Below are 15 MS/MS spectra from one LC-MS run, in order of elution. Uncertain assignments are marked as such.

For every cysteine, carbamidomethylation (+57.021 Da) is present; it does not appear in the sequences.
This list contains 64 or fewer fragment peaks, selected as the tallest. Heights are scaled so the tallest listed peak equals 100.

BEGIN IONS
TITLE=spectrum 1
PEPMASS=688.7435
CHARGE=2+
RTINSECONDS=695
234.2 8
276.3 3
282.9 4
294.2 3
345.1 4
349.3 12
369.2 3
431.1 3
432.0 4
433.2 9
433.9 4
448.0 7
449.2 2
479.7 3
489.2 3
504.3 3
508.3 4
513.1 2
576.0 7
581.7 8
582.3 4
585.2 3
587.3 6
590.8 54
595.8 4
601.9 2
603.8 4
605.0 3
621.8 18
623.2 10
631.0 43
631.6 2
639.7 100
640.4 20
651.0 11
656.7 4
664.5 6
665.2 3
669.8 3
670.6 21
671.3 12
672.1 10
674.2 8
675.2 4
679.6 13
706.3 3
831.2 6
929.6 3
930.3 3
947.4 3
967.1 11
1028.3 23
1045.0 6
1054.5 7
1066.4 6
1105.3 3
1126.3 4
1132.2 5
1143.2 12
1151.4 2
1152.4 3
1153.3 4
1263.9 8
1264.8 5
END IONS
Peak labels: {"y2 +SK": 234.2, "y3 +D": 349.3, "y6 +PEV": 674.2, "y10": 1152.4, "b4": 369.2, "b9": 1028.3, "b10 +D": 1143.2, "y10-H3PO4": 1054.5, "b3-H2O": 294.2, "b8-H3PO4": 831.2, "b9-H3PO4": 930.3, "b11-H3PO4": 1132.2, "prec-H3PO4++": 639.7, "prec-H2O++": 679.6}
Candidates, best first:
#1 SHSGS[+79.9663]S[+79.9663]PEVDSK, probability 0.60
#2 SHS[+79.9663]GSS[+79.9663]PEVDSK, probability 0.25

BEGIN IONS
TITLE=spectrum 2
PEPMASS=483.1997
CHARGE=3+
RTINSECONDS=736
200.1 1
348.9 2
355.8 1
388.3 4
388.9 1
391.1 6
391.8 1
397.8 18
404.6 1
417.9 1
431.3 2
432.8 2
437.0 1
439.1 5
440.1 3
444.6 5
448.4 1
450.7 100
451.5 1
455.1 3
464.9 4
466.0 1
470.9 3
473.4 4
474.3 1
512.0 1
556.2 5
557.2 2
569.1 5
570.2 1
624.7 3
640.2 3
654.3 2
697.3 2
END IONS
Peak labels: {"y4": 388.3, "y5 +T[+79.9663]": 569.1, "y8++ +PGA": 397.8, "y12++": 624.7, "b5": 473.4, "b6 +T[+79.9663]": 654.3, "b6-H3PO4": 556.2, "b9-H3PO4++": 391.1, "prec-H3PO4+++": 450.7, "b5 isotope": 474.3, "b6-H3PO4 isotope": 557.2, "y5 isotope": 570.2}
Candidates, best first:
#1 AKGSET[+79.9663]PGAT[+79.9663]PGSK, probability 0.65
#2 AKGS[+79.9663]ETPGAT[+79.9663]PGSK, probability 0.25
#3 AKGSET[+79.9663]PGATPGS[+79.9663]K, probability 0.05

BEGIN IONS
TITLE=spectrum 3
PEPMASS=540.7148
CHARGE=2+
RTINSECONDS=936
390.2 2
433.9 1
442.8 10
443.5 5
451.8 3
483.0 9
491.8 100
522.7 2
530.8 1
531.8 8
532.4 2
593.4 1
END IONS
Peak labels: {"y4": 390.2, "b5-H3PO4": 593.4, "prec-H3PO4++": 491.8, "prec-H2O++": 531.8}
Candidates, best first:
#1 S[+79.9663]RSLS[+79.9663]GTGR, probability 0.25
#2 SRS[+79.9663]LS[+79.9663]GTGR, probability 0.15
#3 S[+79.9663]RS[+79.9663]LSGTGR, probability 0.15

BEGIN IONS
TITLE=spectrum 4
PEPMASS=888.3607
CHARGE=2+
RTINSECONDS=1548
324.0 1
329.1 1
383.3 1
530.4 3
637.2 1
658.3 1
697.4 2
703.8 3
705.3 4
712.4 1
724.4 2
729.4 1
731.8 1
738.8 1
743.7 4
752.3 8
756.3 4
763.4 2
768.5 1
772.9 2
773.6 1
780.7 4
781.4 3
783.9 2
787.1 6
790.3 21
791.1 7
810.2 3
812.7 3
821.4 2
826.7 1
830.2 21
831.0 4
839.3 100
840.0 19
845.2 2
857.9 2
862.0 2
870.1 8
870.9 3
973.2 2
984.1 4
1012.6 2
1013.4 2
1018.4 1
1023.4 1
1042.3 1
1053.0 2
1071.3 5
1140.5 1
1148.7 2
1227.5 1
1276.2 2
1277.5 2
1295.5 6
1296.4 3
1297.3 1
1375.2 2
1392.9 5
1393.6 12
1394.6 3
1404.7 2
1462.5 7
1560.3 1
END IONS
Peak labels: {"y9": 984.1, "y10 +S": 1071.3, "y13 +PPK": 1393.6, "y14++ +S[+79.9663]": 780.7, "b6": 705.3, "b9 +SPE": 1018.4, "b14++": 752.3, "y13-H3PO4": 1295.5, "y14-H3PO4": 1462.5, "prec-H3PO4++": 839.3, "y13 isotope": 1394.6}
Candidates, best first:
#1 SKS[+79.9663]PPKSPEEEGAVS[+79.9663]S, probability 0.75
#2 SKS[+79.9663]PPKSPEEEGAVSS[+79.9663], probability 0.15
#3 SKS[+79.9663]PPKS[+79.9663]PEEEGAVSS, probability 0.05

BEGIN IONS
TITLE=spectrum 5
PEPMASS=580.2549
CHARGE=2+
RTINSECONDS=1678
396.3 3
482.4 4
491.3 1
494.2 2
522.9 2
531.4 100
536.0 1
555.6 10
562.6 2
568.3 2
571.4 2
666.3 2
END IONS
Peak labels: {"y5": 666.3, "b4": 494.2, "y5-H3PO4": 568.3, "b4-H3PO4": 396.3, "prec-H3PO4++": 531.4}
Candidates, best first:
#1 GRVT[+79.9663]PNLS[+79.9663]R, probability 0.60

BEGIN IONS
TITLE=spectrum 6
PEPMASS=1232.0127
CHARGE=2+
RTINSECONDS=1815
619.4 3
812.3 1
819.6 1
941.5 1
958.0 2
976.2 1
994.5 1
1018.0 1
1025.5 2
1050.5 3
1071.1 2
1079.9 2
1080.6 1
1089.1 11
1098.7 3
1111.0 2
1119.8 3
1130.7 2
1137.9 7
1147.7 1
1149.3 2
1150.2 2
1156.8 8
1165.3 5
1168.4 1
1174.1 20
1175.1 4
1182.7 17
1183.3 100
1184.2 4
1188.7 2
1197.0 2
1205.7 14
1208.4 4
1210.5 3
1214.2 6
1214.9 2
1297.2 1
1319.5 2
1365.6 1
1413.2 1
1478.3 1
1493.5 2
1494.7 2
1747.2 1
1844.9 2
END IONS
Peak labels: {"y6": 619.4, "y11": 1050.5, "b10": 1098.7, "b18": 1844.9, "y22-H3PO4++": 1089.1, "b11-NH3": 1210.5, "prec-H3PO4++": 1183.3}
Candidates, best first:
#1 STPES[+79.9663]GESDKESVGSSSLGNEGSR, probability 0.70
#2 STPESGES[+79.9663]DKESVGSSSLGNEGSR, probability 0.10
#3 ST[+79.9663]PESGESDKESVGSSSLGNEGSR, probability 0.05

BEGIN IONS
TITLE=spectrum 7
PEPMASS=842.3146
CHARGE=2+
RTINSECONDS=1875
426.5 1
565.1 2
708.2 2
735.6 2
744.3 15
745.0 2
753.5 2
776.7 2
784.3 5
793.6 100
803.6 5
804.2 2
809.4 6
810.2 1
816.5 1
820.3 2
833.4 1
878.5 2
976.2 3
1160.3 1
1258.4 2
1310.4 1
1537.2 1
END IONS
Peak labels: {"y6": 809.4, "y7 +S[+79.9663]": 976.2, "b6": 708.2, "y9-H3PO4": 1160.3, "b11-H3PO4": 1310.4, "prec-H3PO4++": 793.6}
Candidates, best first:
#1 AKILS[+79.9663]DS[+79.9663]EDCEEK, probability 0.99

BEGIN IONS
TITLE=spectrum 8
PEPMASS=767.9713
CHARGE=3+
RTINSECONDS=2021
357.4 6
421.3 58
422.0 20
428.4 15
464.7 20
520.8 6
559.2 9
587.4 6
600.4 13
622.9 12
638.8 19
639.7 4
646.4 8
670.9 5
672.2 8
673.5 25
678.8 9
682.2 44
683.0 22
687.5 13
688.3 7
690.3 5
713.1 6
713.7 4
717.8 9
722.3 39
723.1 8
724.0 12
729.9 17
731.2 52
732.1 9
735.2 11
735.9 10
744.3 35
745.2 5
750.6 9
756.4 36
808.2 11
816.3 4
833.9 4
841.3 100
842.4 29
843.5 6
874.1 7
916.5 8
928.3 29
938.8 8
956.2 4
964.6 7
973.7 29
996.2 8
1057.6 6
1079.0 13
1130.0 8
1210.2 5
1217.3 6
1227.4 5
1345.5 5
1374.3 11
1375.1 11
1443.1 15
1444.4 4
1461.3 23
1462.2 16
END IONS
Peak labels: {"y3 +PLK": 357.4, "y4 +A": 428.4, "y6 +GD": 600.4, "y8 +GS": 744.3, "y9 +P": 841.3, "y9++": 421.3, "y10 +S": 928.3, "y10++": 464.7, "y11 +E": 1057.6, "y17++": 874.1, "y19++ +ED": 996.2, "b7": 816.3, "b12": 1374.3, "b13 +S": 1461.3, "b13++": 731.2, "b15++ +PG": 808.2, "b19++": 973.7, "y14-H2O++": 670.9, "b11-H2O": 1227.4, "b12-H3PO4++": 638.8, "b12-H2O++": 678.8, "b13-NH3": 1444.4, "b13-H3PO4++": 682.2, "b13-H2O++": 722.3, "y8 isotope": 745.2, "y9 isotope": 842.4, "b12 isotope": 1375.1, "b13 isotope": 1462.2}
Candidates, best first:
#1 SGS[+79.9663]EDEMKDADESPGSGDAPLK, probability 0.70
#2 S[+79.9663]GSEDEMKDADESPGSGDAPLK, probability 0.30

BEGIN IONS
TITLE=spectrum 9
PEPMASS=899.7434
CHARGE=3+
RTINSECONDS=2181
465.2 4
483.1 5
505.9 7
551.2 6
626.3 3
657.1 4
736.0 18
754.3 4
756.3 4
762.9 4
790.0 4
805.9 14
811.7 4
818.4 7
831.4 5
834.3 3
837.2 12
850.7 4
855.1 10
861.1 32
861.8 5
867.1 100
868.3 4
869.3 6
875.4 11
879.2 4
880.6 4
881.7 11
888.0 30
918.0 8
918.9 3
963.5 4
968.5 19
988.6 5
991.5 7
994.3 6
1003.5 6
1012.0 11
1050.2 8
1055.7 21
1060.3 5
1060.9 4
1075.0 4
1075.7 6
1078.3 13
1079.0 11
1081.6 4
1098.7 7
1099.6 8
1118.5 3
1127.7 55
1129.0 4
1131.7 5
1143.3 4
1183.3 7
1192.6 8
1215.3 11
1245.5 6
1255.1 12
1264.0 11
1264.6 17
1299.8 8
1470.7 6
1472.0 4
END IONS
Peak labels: {"y14++": 754.3, "y17++ +LVD": 918.0, "y18++ +T": 968.5, "y19++ +S": 1012.0, "y20++ +S": 1055.7, "y22++ +GS": 1127.7, "y25++ +GSE": 1264.0, "y26++ +A": 1299.8, "b12": 1075.7, "y6-NH3": 626.3, "y21-H3PO4++": 1050.2, "y23-H3PO4++": 1143.3, "y25-H3PO4++": 1215.3, "y25-H2O++": 1255.1, "b6-H2O": 483.1, "prec-H3PO4+++": 867.1}
Candidates, best first:
#1 VAGSEGSSSTLVDYTS[+79.9663]TSSTGGSPVRK, probability 0.35
#2 VAGSEGSSSTLVDYTSTSSTGGS[+79.9663]PVRK, probability 0.15
#3 VAGSEGSSSTLVDYT[+79.9663]STSSTGGSPVRK, probability 0.15
#4 VAGSEGSSSTLVDYTST[+79.9663]SSTGGSPVRK, probability 0.15

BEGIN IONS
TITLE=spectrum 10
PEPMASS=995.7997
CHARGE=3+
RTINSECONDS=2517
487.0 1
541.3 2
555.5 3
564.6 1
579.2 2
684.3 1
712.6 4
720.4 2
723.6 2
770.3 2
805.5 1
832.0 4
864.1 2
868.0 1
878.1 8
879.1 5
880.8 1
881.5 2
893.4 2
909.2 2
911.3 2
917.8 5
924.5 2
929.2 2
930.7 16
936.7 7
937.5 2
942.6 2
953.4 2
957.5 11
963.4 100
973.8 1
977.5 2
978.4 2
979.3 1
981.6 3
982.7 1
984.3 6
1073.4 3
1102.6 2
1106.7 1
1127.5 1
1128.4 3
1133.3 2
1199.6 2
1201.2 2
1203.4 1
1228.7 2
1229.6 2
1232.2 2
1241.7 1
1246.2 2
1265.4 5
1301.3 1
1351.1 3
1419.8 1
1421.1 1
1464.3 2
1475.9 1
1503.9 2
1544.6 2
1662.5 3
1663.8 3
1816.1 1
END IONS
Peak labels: {"y13++": 712.6, "y16++ +PFS": 878.1, "y18-H2O++": 981.6, "b25-H3PO4++": 1265.4, "prec-H3PO4+++": 963.4}
Candidates, best first:
#1 TGQAGS[+79.9663]LSGS[+79.9663]PKPFSPQAPTPIMTKPDK, probability 0.25
#2 T[+79.9663]GQAGSLSGS[+79.9663]PKPFSPQAPTPIMTKPDK, probability 0.15
#3 TGQAGS[+79.9663]LSGSPKPFS[+79.9663]PQAPTPIMTKPDK, probability 0.15
#4 TGQAGSLS[+79.9663]GS[+79.9663]PKPFSPQAPTPIMTKPDK, probability 0.10

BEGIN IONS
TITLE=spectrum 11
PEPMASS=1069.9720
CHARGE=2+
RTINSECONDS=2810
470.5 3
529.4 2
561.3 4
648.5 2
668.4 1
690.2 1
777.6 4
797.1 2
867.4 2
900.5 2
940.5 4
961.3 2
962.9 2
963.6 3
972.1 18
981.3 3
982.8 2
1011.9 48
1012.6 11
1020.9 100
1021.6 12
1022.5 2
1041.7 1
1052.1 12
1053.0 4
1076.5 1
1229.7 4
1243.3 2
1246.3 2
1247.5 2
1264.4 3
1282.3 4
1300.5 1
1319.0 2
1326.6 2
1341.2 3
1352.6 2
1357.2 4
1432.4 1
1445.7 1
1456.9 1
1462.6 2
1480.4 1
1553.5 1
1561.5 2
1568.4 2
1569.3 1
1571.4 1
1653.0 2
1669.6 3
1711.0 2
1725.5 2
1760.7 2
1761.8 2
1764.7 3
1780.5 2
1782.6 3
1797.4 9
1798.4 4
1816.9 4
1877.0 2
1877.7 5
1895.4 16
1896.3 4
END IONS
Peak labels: {"y5": 561.3, "y7 +SE": 777.6, "y14": 1669.6, "b10": 1247.5, "b14": 1725.5, "b15 +G": 1782.6, "b16 +I": 1895.4, "y9-H3PO4": 961.3, "y10-H3PO4": 1076.5, "b8-H3PO4": 867.4, "b11-H3PO4": 1264.4, "b13-NH3": 1561.5, "b15-H2O": 1764.7, "b16-H2O": 1877.7, "prec-H3PO4++": 1020.9, "b16 isotope": 1896.3}
Candidates, best first:
#1 KIVETINS[+79.9663]DS[+79.9663]DSEFGIPK, probability 0.90

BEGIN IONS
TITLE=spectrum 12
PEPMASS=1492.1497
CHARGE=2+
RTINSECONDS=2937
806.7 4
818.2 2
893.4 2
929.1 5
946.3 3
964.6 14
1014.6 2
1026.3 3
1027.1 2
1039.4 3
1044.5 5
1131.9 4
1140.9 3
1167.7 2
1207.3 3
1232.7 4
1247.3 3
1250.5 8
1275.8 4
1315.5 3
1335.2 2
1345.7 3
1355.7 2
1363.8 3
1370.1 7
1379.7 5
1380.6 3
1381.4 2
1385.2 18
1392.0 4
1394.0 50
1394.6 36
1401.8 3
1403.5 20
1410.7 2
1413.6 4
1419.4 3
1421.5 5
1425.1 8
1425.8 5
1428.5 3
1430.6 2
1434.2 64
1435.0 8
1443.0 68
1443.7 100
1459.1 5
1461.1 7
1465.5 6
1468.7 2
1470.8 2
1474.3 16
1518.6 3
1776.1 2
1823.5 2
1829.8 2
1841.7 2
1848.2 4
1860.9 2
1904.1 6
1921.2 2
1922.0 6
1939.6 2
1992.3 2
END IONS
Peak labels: {"y9": 1044.5, "y16": 1829.8, "b11-H2O": 1039.4, "b13-H2O": 1207.3, "b19-H3PO4": 1841.7, "b27-H3PO4++": 1370.1, "prec-H3PO4++": 1443.0}
Candidates, best first:
#1 TGTGS[+79.9663]PFAGNSPAREGEQDAGS[+79.9663]LKDVFK, probability 0.35
#2 TGTGS[+79.9663]PFAGNS[+79.9663]PAREGEQDAGSLKDVFK, probability 0.30
#3 T[+79.9663]GTGSPFAGNS[+79.9663]PAREGEQDAGSLKDVFK, probability 0.05
#4 TGT[+79.9663]GSPFAGNSPAREGEQDAGS[+79.9663]LKDVFK, probability 0.05

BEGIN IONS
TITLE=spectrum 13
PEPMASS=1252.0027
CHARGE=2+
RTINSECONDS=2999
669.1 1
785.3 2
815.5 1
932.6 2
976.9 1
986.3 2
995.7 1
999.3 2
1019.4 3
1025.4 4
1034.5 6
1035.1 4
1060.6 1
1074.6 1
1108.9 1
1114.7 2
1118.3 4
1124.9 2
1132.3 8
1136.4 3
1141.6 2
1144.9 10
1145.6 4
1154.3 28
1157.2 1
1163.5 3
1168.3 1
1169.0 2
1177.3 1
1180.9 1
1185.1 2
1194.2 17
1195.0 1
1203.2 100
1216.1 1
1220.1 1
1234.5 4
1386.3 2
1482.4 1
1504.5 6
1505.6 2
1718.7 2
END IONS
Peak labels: {"y8": 1019.4, "y9 +V": 1118.3, "y12 +LCL": 1504.5, "y17++": 1034.5, "y17-H2O++": 1025.4, "b12-H3PO4": 1386.3, "prec-H3PO4++": 1203.2, "y12 isotope": 1505.6}
Candidates, best first:
#1 S[+79.9663]TS[+79.9663]PHDVDLCLVSPCEFSHR, probability 0.75
#2 ST[+79.9663]S[+79.9663]PHDVDLCLVSPCEFSHR, probability 0.10
#3 S[+79.9663]T[+79.9663]SPHDVDLCLVSPCEFSHR, probability 0.05

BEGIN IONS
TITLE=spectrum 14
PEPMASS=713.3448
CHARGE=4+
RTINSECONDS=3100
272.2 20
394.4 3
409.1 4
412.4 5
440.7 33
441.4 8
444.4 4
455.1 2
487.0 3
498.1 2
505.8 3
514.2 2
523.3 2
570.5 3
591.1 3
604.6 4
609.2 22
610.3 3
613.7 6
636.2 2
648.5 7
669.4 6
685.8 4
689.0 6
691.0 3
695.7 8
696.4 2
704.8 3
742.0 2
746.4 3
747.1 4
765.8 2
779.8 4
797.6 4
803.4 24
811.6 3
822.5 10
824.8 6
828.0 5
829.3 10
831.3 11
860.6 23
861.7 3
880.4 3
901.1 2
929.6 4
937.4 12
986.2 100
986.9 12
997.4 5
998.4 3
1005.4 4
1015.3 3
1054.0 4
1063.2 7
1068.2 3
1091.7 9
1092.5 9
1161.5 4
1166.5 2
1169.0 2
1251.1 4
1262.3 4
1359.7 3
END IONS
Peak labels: {"y2 +PR": 272.2, "y4 +GD": 444.4, "y7 +PGA": 669.4, "y10++ +PGG": 440.7, "y14++": 685.8, "b10": 1166.5, "b16++": 929.6, "b17++ +L": 986.2, "b19++ +PG": 1063.2, "b20++ +G": 1091.7, "b23+++ +PGA": 803.4, "b24+++ +G": 822.5, "b25+++ +D": 860.6, "b5-H2O": 609.2, "b17-H3PO4++": 937.4}
Candidates, best first:
#1 SFS[+79.9663]PKSPLELGEKLS[+79.9663]PLPGGPGAGDPR, probability 0.55
#2 SFSPKS[+79.9663]PLELGEKLS[+79.9663]PLPGGPGAGDPR, probability 0.25
#3 S[+79.9663]FSPKSPLELGEKLS[+79.9663]PLPGGPGAGDPR, probability 0.10

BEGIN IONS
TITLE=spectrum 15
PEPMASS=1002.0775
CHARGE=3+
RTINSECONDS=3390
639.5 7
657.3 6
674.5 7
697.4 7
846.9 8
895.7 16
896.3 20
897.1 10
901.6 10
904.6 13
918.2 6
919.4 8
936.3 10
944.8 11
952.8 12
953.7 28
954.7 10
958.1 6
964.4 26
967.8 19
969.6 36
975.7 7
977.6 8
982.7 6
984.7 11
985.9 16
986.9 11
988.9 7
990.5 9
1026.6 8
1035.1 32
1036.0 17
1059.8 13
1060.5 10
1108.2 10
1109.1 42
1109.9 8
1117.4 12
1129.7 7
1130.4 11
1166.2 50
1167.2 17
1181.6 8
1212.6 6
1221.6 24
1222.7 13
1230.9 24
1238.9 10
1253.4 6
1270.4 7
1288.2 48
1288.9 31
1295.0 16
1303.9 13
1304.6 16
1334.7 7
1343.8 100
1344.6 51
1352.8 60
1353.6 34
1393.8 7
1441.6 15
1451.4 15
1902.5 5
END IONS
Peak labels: {"y12": 1393.8, "y12++": 697.4, "y16++": 953.7, "y17++ +Y": 1035.1, "y19++ +DF": 1166.2, "y21++ +DE": 1288.2, "y22++ +E": 1352.8, "y23+++ +W": 964.4, "b7": 936.3, "y15-H3PO4++": 846.9, "y16-H3PO4++": 904.6, "y17-H3PO4++": 985.9, "y18-H3PO4++": 1059.8, "y22-H2O++": 1343.8, "b5-NH3": 657.3, "b7-H2O": 918.2, "b7-NH3": 919.4, "y15++ or y22-H2O+++": 896.3, "b19-H3PO4++ or y20-H3PO4++": 1181.6, "b19-H2O++ or y20-H2O++": 1221.6, "b19++ or y20++": 1230.9, "prec-H3PO4+++": 969.6}
Candidates, best first:
#1 NWEDEDFYDS[+79.9663]DDDTFLDRTGLVEK, probability 0.85

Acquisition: Species: Mus musculus. Tissue protein extracts separated by SDS-PAGE (65 µg), gel slices digested in-gel with trypsin; phosphopeptides enriched by SCX fractionation and IMAC; LC-MS/MS on LTQ-Velos-Orbitrap. Experimental condition: run type: fraction series; material: testis; extract: phosphopeptides, SCX-IMAC enrichment; fraction: 7. The protein sample was treated with trypsin for digestion. Fragmentation: CID. Low-resolution MS/MS; allow 0.5 m/z on fragment masses.